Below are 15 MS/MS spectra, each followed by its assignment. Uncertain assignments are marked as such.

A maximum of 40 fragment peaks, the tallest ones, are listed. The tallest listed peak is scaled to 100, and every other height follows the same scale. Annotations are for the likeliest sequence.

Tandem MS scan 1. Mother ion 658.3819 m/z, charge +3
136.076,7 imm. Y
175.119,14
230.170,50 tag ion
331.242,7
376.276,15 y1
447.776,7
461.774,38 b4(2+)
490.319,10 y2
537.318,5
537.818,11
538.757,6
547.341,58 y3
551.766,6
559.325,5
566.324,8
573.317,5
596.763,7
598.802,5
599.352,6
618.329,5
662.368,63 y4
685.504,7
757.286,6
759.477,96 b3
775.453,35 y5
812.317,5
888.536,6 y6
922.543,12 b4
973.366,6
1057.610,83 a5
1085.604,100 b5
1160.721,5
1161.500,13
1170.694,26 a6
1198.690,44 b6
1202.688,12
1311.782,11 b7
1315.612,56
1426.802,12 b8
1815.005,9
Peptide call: (tmt)-K(tmt)GDYYILN(deam)GNK(tmt)
Confidence: high
PTMs: a TMT 6/10/11-plex tag on the N-terminus, a TMT 6/10/11-plex tag on K1, deamidation on N8 and a TMT 6/10/11-plex tag on K11 | Elemental formula: C82[13C]12H148N17[15N]3O25 | Residues whose order the peaks leave open: K1-D3

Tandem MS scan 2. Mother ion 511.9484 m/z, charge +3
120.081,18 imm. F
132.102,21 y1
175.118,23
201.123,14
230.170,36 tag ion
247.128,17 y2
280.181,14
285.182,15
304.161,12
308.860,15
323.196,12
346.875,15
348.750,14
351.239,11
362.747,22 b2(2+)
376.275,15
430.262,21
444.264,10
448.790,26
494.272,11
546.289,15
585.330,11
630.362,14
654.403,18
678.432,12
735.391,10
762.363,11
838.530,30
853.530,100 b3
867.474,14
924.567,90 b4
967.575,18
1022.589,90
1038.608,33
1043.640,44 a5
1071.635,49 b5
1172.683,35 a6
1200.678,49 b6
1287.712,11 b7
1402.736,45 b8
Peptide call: (tmt)-K(tmt)HEAFESDL
Confidence: high
PTMs: a TMT 6/10/11-plex tag on the N-terminus and a TMT 6/10/11-plex tag on K1 | Elemental formula: C63[13C]8H110N14[15N]2O21 | Residues whose order the peaks leave open: K1-H2

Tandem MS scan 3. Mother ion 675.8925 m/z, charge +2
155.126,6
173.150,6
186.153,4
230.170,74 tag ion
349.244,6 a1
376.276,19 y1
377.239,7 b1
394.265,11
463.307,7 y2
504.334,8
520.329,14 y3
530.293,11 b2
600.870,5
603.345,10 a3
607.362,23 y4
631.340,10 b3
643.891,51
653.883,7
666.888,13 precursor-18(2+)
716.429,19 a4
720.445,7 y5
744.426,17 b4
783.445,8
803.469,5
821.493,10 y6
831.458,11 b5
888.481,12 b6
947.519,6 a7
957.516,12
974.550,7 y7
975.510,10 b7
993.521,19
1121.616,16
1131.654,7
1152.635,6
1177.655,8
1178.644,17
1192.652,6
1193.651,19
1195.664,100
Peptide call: (tmt)-FH(ox)TISGSK(tmt)
Confidence: fairly high
PTMs: a TMT 6/10/11-plex tag on the N-terminus, oxidation on H2 and a TMT 6/10/11-plex tag on K8 | Elemental formula: C55[13C]8H101N13[15N]2O17 | Residues whose order the peaks leave open: none

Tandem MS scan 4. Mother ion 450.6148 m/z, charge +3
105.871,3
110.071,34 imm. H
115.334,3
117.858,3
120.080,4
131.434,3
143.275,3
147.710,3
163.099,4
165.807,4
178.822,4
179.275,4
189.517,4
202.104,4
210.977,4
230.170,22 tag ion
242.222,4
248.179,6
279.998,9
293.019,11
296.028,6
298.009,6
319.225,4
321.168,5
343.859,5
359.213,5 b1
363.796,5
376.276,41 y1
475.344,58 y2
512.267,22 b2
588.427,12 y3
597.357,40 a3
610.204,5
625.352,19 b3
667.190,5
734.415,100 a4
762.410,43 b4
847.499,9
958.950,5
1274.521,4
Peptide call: (tmt)-EH(ox)LHIVK(tmt)
Confidence: fairly high
PTMs: a TMT 6/10/11-plex tag on the N-terminus, oxidation on H2 and a TMT 6/10/11-plex tag on K7 | Elemental formula: C56[13C]8H106N14[15N]2O15 | Residues whose order the peaks leave open: none

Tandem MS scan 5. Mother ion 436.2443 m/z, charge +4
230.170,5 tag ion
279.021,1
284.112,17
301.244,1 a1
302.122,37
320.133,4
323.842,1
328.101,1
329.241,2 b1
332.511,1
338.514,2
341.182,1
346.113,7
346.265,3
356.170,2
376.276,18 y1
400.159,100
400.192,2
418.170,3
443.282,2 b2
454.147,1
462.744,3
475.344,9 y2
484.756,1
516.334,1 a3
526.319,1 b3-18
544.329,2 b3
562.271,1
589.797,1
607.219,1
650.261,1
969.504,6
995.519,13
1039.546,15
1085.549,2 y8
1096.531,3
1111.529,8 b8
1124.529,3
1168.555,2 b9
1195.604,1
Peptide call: (tmt)-VNTIPGFDGVVK(tmt) with a calcium ion in place of two protons (+37.947 Da) (unlocalised)
Confidence: fairly high

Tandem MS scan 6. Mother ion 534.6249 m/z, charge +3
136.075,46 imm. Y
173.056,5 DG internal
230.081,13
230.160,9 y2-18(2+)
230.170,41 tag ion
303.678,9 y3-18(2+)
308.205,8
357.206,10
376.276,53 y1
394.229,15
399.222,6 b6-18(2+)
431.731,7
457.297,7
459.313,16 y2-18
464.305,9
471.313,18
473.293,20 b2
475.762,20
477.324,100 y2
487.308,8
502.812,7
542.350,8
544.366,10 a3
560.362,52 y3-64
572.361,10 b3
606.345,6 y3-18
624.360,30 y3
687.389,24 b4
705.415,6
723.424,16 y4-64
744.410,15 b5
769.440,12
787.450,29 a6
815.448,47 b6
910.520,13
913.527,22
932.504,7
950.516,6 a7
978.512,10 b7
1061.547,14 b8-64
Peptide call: K(tmt)DVDGAYM(ox)TK(tmt)
Confidence: fairly high
PTMs: a TMT 6/10/11-plex tag on K1, oxidation on M8 and a TMT 6/10/11-plex tag on K10 | Elemental formula: C64[13C]8H118N14[15N]2O22S | Residues whose order the peaks leave open: K1-D2

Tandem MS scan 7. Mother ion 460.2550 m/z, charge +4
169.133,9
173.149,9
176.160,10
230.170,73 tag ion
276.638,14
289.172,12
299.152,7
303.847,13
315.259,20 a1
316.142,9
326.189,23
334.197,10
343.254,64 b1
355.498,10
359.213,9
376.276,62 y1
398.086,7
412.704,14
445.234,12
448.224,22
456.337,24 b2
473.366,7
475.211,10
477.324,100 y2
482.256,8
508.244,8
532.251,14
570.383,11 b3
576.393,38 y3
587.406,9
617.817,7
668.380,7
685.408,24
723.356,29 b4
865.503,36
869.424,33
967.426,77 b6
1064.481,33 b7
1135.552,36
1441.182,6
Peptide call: (tmt)-LLNDEDPVVVTK(tmt) and a calcium ion in place of two protons (+37.947 Da), position not fixed by the fragments
Confidence: fairly high

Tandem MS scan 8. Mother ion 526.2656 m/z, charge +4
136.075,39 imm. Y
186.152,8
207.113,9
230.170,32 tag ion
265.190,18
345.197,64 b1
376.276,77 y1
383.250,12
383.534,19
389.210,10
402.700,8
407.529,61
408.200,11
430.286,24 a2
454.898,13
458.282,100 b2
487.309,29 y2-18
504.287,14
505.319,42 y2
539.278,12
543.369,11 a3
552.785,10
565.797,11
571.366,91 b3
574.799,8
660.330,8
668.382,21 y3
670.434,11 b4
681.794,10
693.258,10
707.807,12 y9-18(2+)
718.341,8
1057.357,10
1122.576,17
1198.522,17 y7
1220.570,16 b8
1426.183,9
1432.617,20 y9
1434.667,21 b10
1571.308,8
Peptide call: (tmt)-DLLVAYYDVDYEK(tmt) plus a calcium ion in place of two protons (+37.947 Da), site not determined
Confidence: fairly high

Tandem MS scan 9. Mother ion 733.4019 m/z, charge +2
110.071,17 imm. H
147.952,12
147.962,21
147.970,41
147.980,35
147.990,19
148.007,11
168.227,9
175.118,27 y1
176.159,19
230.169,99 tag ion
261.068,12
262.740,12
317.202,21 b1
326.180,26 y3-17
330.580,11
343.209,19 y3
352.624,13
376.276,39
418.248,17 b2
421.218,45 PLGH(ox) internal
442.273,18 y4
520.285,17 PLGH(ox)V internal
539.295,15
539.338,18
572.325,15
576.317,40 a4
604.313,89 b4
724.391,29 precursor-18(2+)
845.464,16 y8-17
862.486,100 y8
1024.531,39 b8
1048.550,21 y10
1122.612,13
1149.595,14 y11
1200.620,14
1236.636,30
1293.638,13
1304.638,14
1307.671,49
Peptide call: (tmt)-STGEPLGH(ox)VPAR
Confidence: low
Next best: (tmt)-STGEP(ox)LGHVPAR [very low]

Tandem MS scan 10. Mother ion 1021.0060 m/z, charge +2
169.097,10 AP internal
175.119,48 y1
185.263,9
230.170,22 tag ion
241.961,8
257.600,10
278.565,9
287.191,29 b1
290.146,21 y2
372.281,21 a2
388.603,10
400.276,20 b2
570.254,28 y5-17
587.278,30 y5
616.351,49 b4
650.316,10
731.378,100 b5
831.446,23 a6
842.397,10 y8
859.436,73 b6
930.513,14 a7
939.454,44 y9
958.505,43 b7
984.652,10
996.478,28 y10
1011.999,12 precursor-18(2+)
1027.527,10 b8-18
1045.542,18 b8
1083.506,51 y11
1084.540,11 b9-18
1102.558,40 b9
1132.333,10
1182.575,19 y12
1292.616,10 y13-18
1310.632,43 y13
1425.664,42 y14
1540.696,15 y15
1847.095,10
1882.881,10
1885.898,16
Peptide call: (tmt)-GLTDDQVSGPPSAPAEDR
Confidence: high
PTMs: a TMT 6/10/11-plex tag on the N-terminus | Elemental formula: C82[13C]4H138N23[15N]O33 | Residues whose order the peaks leave open: P11-A13, P14-E16

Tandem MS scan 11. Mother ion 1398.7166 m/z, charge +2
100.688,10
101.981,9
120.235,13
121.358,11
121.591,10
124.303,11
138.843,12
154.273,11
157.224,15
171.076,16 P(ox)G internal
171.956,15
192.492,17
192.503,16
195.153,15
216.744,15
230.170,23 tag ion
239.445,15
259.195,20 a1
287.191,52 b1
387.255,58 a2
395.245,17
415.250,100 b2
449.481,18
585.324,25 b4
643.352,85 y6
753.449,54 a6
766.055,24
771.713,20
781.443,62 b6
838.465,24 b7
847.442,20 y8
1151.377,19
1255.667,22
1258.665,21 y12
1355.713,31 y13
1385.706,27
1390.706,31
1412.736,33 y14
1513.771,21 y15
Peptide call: (tmt)-GQP(ox)GPVGPQGYTGPP(ox)GLQGFP(ox)GLQGR
Confidence: low

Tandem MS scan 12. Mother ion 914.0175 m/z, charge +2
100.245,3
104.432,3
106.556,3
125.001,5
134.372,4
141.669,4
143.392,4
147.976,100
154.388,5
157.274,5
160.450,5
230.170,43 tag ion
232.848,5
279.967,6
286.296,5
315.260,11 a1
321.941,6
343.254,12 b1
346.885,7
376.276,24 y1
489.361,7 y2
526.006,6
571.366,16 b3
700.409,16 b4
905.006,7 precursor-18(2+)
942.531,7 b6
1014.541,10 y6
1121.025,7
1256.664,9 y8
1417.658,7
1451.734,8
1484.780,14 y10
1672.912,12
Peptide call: (tmt)-ILDEIEEH(ox)NIK(tmt)
Confidence: medium

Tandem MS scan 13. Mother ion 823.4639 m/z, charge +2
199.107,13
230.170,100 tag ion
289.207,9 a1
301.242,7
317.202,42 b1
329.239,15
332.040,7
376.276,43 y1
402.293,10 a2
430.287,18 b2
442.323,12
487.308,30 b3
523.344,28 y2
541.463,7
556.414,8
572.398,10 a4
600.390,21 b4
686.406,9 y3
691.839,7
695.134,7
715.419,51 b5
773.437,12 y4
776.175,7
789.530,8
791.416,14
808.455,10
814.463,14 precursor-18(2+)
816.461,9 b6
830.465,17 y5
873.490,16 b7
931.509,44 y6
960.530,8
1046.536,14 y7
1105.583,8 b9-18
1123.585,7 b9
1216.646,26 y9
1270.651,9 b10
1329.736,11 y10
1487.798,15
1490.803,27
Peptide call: (tmt)-SLGLDTGSYFK(tmt)
Confidence: high
PTMs: a TMT 6/10/11-plex tag on the N-terminus and a TMT 6/10/11-plex tag on K11 | Elemental formula: C70[13C]8H122N14[15N]2O22 | Residues whose order the peaks leave open: none

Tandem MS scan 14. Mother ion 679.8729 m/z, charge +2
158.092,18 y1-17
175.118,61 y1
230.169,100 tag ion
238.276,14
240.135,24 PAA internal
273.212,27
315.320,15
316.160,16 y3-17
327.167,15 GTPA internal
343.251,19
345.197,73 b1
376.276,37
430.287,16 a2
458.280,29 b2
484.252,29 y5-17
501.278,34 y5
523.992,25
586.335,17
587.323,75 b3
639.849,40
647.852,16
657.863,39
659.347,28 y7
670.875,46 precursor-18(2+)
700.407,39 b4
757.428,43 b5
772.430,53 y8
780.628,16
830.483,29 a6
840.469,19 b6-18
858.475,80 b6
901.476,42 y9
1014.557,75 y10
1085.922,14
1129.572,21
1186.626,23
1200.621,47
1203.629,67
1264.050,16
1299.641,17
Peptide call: (tmt)-DLELGTPAASR
Confidence: fairly high
PTMs: a TMT 6/10/11-plex tag on the N-terminus | Elemental formula: C55[13C]4H100N15[15N]O20 | Residues whose order the peaks leave open: P7-S10

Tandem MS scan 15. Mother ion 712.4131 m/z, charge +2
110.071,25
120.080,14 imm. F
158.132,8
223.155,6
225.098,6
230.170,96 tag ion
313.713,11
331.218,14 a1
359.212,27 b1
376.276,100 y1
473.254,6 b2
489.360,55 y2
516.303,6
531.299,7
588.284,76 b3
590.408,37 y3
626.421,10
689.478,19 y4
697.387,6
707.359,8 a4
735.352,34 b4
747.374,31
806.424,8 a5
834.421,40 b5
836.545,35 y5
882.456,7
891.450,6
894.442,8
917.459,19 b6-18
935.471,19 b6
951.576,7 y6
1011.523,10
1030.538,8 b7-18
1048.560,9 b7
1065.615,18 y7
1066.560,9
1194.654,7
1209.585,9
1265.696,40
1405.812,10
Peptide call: (tmt)-ENDFVTLK(tmt)
Confidence: high
PTMs: a TMT 6/10/11-plex tag on the N-terminus and a TMT 6/10/11-plex tag on K8 | Elemental formula: C59[13C]8H108N12[15N]2O19 | Residues whose order the peaks leave open: none

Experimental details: Species sampled: Canis lupus familiaris. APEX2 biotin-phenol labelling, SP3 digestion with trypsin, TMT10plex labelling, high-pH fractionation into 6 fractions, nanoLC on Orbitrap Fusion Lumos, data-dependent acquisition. Digestion enzyme: trypsin. Source instrument: Orbitrap Fusion Lumos.